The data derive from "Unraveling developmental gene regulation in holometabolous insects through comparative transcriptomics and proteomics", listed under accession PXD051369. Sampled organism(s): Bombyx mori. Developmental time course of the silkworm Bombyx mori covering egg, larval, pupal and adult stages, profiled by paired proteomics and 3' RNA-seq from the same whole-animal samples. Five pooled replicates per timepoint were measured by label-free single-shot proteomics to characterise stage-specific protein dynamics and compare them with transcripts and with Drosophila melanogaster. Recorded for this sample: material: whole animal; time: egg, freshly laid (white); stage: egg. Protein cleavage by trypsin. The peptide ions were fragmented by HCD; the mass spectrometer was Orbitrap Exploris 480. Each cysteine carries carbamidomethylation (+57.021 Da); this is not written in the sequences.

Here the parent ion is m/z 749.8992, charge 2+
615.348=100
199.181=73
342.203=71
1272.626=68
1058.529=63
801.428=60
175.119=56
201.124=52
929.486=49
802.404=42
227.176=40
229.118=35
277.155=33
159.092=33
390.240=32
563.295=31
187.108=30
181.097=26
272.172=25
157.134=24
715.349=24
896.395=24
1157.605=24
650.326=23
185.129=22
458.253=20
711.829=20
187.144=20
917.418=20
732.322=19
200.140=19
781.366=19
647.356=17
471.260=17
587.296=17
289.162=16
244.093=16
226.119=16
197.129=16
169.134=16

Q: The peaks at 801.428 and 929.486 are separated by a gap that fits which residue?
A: The peaks are 128.058 apart, matching glutamine (Q) with residue mass 128.059.

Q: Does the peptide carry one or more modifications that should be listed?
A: No.

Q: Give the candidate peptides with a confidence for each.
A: LLDVEQWPETLR
Confidence: 0.99

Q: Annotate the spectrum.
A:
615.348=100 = y5
199.181=73 = a2
342.203=71 = b3
1272.626=68 = y10
1058.529=63 = y8
801.428=60 = y6
175.119=56 = y1
201.124=52 = int. LD-CO
929.486=49 = y7
802.404=42 = unknown
227.176=40 = b2
229.118=35 = int. LD
277.155=33 = unknown
159.092=33 = imm W
390.240=32 = unknown
563.295=31 = unknown
187.108=30 = unknown
181.097=26 = unknown
272.172=25 = unknown
157.134=24 = unknown
715.349=24 = unknown
896.395=24 = unknown
1157.605=24 = y9
650.326=23 = unknown
185.129=22 = unknown
458.253=20 = unknown
711.829=20 = unknown
187.144=20 = unknown
917.418=20 = unknown
732.322=19 = unknown
200.140=19 = unknown
781.366=19 = unknown
647.356=17 = unknown
471.260=17 = unknown
587.296=17 = unknown
289.162=16 = unknown
244.093=16 = unknown
226.119=16 = unknown
197.129=16 = unknown
169.134=16 = unknown